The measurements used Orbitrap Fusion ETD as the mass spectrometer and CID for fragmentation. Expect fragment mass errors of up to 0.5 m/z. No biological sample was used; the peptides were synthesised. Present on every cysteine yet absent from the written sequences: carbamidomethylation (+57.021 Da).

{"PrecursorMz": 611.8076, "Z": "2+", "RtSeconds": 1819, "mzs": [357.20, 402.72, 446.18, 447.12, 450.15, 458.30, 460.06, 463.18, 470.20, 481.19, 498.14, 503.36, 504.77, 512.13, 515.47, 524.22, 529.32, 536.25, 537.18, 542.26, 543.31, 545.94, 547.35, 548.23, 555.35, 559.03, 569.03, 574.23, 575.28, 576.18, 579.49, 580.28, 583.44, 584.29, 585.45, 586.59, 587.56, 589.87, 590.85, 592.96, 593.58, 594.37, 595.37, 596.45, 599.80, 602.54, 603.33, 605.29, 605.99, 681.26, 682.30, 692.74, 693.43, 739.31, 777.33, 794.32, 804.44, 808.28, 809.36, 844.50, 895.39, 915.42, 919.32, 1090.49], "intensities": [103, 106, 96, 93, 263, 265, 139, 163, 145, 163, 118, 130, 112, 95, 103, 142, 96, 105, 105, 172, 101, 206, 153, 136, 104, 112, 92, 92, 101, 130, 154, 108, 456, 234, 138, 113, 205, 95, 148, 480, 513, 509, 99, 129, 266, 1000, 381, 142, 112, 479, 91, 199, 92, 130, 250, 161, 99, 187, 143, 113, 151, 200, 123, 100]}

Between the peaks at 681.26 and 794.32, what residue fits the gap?
Between the peaks lies a gap of 113.06, matching leucine or isoleucine (L/I), for which the residue mass is 113.08.

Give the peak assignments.
m/z 447.12: y4
m/z 681.26: y6 +PH
m/z 794.32: y7 +L
m/z 895.39: y8 +T
m/z 504.77: y9++ +I
m/z 542.26: b5
m/z 1090.49: b10
m/z 777.33: y7-NH3
m/z 602.54: parent-H2O++
m/z 682.30: y6 isotope

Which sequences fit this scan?
VDITLPHNEAN
ID confidence: 99%
Alternatives: none

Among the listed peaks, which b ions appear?
b5 and b10.